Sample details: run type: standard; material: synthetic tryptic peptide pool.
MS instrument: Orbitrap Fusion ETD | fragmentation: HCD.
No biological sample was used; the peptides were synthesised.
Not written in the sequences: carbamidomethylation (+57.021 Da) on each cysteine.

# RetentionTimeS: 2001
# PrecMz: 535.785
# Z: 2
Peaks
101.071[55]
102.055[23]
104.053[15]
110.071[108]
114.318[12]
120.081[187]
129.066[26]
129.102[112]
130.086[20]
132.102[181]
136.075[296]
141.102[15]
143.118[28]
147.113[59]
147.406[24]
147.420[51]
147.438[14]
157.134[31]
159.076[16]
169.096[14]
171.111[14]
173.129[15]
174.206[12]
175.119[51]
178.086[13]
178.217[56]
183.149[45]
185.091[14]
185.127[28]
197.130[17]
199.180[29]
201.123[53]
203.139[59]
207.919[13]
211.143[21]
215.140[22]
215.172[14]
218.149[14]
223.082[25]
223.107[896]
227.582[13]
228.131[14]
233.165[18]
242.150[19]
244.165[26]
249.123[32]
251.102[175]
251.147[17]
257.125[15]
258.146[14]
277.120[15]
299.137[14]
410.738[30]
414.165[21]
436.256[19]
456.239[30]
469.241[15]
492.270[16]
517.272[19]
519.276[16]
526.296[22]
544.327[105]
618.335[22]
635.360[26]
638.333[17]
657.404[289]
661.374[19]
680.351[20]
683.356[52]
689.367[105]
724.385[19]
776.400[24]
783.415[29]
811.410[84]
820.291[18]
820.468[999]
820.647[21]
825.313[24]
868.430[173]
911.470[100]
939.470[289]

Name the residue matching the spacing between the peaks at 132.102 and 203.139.
Observed 71.037, residue mass 71.037, matched to alanine (A).

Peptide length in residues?
The peptide is 10 residues long.

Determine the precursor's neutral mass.
In daltons, 1069.555, from (m/z − 1.00728) × 2.

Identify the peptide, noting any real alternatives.
1) SYYLRGAGAL - 0.99

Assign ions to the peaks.
101.071 -> GA-CO internal; 129.066 -> GA internal; 132.102 -> y1; 136.075 -> Y immonium; 185.127 -> y2-H2O; 203.139 -> y2; 223.107 -> a2; 242.150 -> y3-H2O; 251.102 -> b2; 257.125 -> GAGA internal; 410.738 -> y8^2; 414.165 -> b3; 492.270 -> y9^2; 657.404 -> y7; 683.356 -> b5; 783.415 -> a7; 811.410 -> b7; 820.468 -> y8; 868.430 -> b8; 911.470 -> a9; 939.470 -> b9

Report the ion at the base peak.
You are looking at y8 at m/z 820.468, which corresponds to the last 8 residues (YLRGAGAL), charge 1+.

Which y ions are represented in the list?
y1, y2, y7, y8 and y9.